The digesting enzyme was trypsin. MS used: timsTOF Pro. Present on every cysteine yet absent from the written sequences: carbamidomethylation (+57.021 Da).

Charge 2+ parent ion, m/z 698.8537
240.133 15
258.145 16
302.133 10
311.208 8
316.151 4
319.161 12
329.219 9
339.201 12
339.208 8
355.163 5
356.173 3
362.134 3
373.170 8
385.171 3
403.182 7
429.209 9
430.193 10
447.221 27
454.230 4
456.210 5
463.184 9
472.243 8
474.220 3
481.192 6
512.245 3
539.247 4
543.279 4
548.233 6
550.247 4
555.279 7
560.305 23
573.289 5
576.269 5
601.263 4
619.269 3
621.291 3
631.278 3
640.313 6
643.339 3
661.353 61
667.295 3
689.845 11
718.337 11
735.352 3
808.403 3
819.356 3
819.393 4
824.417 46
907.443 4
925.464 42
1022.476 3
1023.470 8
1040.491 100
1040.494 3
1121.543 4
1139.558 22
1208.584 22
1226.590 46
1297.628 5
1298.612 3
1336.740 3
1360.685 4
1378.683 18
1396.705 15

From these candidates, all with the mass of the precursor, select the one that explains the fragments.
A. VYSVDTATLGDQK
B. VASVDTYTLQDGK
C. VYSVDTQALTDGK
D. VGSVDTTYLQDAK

B, namely VASVDTYTLQDGK. How many b and y ions match? 4 for A, 13 for B, 2 for C and 1 for D.

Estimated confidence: 99%
Identified fragments:
| m/z | ion |
|---|---|
| 240.133 | b_3-H2O |
| 258.145 | b_3 |
| 302.133 | y_3-NH3 |
| 316.151 | internal-VDT |
| 319.161 | y_3 |
| 339.201 | b_4-H2O |
| 373.170 | internal-ASVD |
| 403.182 | internal-SVDT |
| 429.209 | y_4-H2O |
| 430.193 | y_4-NH3 |
| 447.221 | y_4 |
| 454.230 | b_5-H2O |
| 472.243 | b_5 |
| 481.192 | internal-DTYT |
| 543.279 | y_5-NH3 |
| 555.279 | b_6-H2O |
| 560.305 | y_5 |
| 573.289 | b_6 |
| 640.313 | y_12-H2O++ |
| 643.339 | y_6-H2O |
| 661.353 | y_6 |
| 689.845 | p-H2O++ |
| 718.337 | b_7-H2O |
| 819.393 | b_8-H2O |
| 824.417 | y_7 |
| 925.464 | y_8 |
| 1022.476 | y_9-H2O |
| 1023.470 | y_9-NH3 |
| 1040.491 | y_9 |
| 1121.543 | y_10-H2O |
| 1139.558 | y_10 |
| 1208.584 | y_11-H2O |
| 1226.590 | y_11 |
| 1297.628 | y_12 |
| 1396.705 | p |